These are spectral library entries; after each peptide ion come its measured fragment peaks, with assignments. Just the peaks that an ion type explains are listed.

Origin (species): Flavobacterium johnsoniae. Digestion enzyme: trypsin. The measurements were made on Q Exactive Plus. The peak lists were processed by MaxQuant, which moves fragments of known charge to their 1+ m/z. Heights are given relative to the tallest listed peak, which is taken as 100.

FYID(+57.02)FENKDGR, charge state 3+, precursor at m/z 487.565
232.140   22 <y2+>
283.145   82 <a2+>
286.141   10 <internal ID(+57.02)>
311.137   8 <b2+>
567.262   8 <y9-NH3++>
575.775   88 <y9++>
718.349   16 <y6+>
865.418   23 <y7+>
1037.464   100 <y8+>
1313.617   50 <y10+>
ID confidence: 90%